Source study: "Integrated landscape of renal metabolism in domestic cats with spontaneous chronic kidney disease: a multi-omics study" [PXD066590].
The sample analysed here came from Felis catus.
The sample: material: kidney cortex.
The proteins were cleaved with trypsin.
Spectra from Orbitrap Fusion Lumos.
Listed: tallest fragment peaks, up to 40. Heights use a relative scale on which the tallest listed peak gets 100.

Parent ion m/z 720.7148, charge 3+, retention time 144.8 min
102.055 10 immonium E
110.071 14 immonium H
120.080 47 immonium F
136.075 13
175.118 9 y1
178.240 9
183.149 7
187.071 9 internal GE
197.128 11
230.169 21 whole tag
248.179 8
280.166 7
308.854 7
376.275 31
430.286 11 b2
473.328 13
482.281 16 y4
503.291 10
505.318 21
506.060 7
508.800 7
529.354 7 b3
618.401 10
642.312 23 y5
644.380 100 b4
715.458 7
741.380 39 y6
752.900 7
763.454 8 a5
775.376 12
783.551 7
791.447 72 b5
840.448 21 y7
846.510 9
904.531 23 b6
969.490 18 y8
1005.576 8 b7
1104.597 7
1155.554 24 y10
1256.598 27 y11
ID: [TMT6plex]-SLVDFLTGEEVVC[Carbamidomethyl]HVAR
Probability correct: 99%
Mods: a TMT 6/10/11-plex tag on the N-terminus and carbamidomethylation on C13; Elemental formula: C92[13C]4H155N24[15N]O29S; Monoisotopic mass: 2159.1248 Da; Matched intensity: 71%; Order not fixed by the main ion series: S1-L2, G8-E9, H14-A16